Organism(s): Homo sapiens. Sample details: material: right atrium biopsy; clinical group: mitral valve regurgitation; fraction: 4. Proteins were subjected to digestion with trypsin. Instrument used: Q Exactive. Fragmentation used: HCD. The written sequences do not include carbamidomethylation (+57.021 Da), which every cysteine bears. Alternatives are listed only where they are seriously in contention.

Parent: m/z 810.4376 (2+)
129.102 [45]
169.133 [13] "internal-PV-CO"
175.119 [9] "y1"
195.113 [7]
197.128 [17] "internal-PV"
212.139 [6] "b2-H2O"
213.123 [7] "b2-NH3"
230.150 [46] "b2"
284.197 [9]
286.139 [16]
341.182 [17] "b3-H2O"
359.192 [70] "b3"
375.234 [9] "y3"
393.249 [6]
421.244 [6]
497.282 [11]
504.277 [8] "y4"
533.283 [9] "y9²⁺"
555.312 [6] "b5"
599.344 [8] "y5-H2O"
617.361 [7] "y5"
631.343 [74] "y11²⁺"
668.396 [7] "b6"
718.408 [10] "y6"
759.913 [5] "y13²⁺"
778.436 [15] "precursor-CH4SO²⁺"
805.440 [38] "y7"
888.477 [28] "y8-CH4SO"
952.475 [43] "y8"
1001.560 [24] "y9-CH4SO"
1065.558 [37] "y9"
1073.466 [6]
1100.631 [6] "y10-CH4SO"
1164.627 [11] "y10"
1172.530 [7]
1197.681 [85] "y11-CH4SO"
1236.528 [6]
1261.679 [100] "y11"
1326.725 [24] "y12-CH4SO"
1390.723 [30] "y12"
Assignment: TKEPVIM(ox)STLETVR
Estimated probability: 99%
Also possible: none found
Formula: C69H122N18O24S; Calculated mass: 1618.8600 Da; Share of listed intensity explained: 87%; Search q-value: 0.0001; Source protein: Dystrophin (DMD, P11532); Species: Homo sapiens; Residues the ladder does not order: T12-V13